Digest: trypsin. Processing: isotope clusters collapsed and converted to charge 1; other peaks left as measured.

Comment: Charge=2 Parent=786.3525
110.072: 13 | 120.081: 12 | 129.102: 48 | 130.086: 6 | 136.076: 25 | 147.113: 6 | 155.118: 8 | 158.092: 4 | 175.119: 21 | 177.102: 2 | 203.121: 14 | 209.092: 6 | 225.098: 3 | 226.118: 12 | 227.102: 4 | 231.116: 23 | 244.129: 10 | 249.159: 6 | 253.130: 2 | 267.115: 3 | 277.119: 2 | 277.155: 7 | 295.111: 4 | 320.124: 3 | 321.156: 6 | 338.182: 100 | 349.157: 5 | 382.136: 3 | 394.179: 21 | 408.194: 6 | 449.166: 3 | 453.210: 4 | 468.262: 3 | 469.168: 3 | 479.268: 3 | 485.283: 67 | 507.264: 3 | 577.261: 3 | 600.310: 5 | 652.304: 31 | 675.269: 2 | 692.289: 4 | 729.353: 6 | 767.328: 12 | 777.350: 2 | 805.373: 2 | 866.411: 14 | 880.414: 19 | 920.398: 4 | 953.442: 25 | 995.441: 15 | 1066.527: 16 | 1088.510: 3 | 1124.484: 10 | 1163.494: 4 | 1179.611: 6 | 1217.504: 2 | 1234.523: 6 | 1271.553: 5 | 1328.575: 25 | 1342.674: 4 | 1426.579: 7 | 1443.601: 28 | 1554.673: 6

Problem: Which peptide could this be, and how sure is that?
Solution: {"KN(+0.98)GFEDLDAQDYR": 0.99}

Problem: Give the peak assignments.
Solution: {"y2": 338.182, "y5": 652.304, "y12": 1443.601, "y11": 1328.575, "Y immonium": 136.076, "y1": 175.119, "y7": 880.414, "y8": 995.441, "F immonium": 120.081, "y6": 767.328, "b2-18": 226.118, "b2": 244.129, "y9": 1124.484, "y12-17": 1426.579, "b11": 1234.523, "y2-17": 321.156, "y10": 1271.553, "b6": 692.289, "y1-17": 158.092, "b2-17": 227.102, "b8": 920.398, "y3": 453.210, "internal N(+0.98)GFE": 449.166, "internal N(+0.98)GF": 320.124, "b5": 577.261, "b11-17": 1217.504, "internal FE": 277.119, "b7": 805.373, "precursor-18^2": 777.350}

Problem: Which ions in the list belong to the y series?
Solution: y1, y2, y3, y5, y6, y7, y8, y9, y10, y11 and y12.

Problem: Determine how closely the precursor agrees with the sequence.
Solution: The deviation from the calculated m/z of 786.3523 is +0.3 ppm.

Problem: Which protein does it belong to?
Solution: Bleomycin hydrolase (LOC118275013, A0A9R0EYP5, Spodoptera frugiperda), residues 460 to 472; it is shared, with other genes numbering 2.

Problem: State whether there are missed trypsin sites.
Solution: Yes, 1; the enzyme did not cut after K1.